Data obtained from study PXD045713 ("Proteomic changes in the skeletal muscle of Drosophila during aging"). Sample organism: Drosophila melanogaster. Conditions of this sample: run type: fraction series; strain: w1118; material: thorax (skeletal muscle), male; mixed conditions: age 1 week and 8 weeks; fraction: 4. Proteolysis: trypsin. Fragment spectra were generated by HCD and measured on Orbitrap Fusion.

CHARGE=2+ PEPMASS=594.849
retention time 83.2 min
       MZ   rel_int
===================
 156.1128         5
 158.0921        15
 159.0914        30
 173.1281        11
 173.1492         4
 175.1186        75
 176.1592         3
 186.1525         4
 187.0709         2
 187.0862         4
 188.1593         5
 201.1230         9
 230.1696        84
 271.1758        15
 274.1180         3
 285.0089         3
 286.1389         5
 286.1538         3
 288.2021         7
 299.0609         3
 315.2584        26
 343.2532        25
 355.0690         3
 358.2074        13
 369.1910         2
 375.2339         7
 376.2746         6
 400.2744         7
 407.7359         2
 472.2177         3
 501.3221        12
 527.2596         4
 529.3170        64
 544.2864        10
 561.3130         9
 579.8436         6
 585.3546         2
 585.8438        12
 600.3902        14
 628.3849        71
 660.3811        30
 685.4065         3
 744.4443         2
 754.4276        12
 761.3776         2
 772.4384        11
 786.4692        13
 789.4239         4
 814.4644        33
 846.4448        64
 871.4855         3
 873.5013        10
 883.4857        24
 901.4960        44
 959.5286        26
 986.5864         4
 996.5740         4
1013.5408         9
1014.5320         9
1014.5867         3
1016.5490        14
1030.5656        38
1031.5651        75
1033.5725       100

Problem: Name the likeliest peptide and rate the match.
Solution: (tmt)-IGEVWSLR (confidence 99%)

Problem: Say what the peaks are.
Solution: 158.0921 y1-NH3, 159.0914 immonium W, 173.1281 internal SL-CO, 175.1186 y1, 187.0709 internal GE, 201.1230 internal SL, 230.1696 intact tag, 271.1758 y2-NH3, 274.1180 internal WS, 286.1389 internal GEV, 286.1538 internal VW, 288.2021 y2, 315.2584 a1, 343.2532 b1, 358.2074 y3-NH3, 375.2339 y3, 400.2744 b2, 472.2177 internal GEVW, 501.3221 a3, 529.3170 b3, 544.2864 y4-NH3, 561.3130 y4, 585.8438 p-H2O²⁺, 600.3902 a4, 628.3849 b4, 660.3811 y5, 786.4692 a5, 789.4239 y6, 814.4644 b5, 846.4448 y7, 873.5013 a6, 883.4857 b6-H2O, 901.4960 b6, 986.5864 a7, 996.5740 b7-H2O, 1014.5867 b7

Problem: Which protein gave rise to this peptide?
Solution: Transmembrane protein 126 (Tmem126, Q9VLM7), residues 37 to 44.

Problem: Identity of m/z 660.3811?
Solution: The annotation at m/z 660.3811 is y5, which stands for the last 5 residues (VWSLR), charge 1+.

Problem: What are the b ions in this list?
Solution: b1, b2, b3, b4, b5, b6 and b7.

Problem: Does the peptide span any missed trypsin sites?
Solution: No.